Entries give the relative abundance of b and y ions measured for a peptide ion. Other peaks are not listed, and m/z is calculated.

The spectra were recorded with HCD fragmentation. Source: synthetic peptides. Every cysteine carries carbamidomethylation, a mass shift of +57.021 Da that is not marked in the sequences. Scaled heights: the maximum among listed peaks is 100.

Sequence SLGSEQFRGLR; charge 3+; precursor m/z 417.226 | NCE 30
175.119 <6> <y1>
201.123 <6> <b2>
258.145 <1> <b3>
288.203 <1> <y2>
345.224 <2> <y3>
388.730 <3> <y6++>
453.251 <2> <y7++>
496.767 <6> <y8++>
525.278 <100> <y9++>
581.820 <4> <y10++>

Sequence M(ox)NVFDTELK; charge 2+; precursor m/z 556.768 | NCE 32
147.113 <26> <y1>
260.197 <37> <y2>
262.086 <55> <b2>
361.154 <43> <b3>
376.695 <1> <y6++>
389.239 <6> <y3>
490.287 <30> <y4>
508.222 <2> <b4>
605.314 <38> <y5>
623.249 <1> <b5>
752.383 <100> <y6>
851.451 <36> <y7>
965.494 <12> <y8>

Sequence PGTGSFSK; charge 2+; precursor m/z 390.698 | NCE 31
147.113 <19> <y1>
155.081 <22> <b2>
234.145 <28> <y2>
256.129 <6> <b3>
313.151 <2> <b4>
381.213 <11> <y3>
400.183 <4> <b5>
468.245 <6> <y4>
525.267 <19> <y5>
547.251 <1> <b6>
626.314 <31> <y6>
683.336 <100> <y7>

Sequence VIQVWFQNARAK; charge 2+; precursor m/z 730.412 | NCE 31
147.113 <4> <y1>
213.160 <19> <b2>
218.150 <3> <y2>
341.218 <71> <b3>
374.251 <4> <y3>
417.733 <2> <y7++>
440.287 <15> <b4>
445.288 <4> <y4>
510.772 <8> <y8++>
559.331 <12> <y5>
560.307 <8> <y9++>
624.336 <22> <y10++>
626.366 <4> <b5>
680.878 <9> <y11++>
687.390 <26> <y6>
773.434 <2> <b6>
834.458 <58> <y7>
1020.537 <100> <y8>
1119.606 <46> <y9>
1247.664 <28> <y10>

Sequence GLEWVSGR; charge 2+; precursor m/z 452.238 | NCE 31
171.113 <49> <b2>
175.119 <8> <y1>
209.624 <4> <y4++>
232.140 <12> <y2>
300.155 <12> <b3>
302.664 <3> <y5++>
319.172 <65> <y3>
418.241 <79> <y4>
486.235 <5> <b4>
604.320 <100> <y5>
733.363 <68> <y6>

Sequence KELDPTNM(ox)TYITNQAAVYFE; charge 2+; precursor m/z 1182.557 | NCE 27
295.129 <40> <y2>
371.229 <11> <b3>
458.192 <31> <y3>
486.256 <41> <b4>
557.261 <11> <y4>
684.356 <6> <b6>
712.342 <9> <b12++>
769.364 <8> <b13++>
833.393 <31> <b14++>
868.912 <89> <b15++>
904.430 <100> <b16++>
945.435 <26> <b8>
953.964 <76> <b17++>
1035.496 <35> <b18++>
1046.482 <11> <b9>
1109.030 <10> <b19++>
1209.546 <15> <b10>
1322.630 <21> <b11>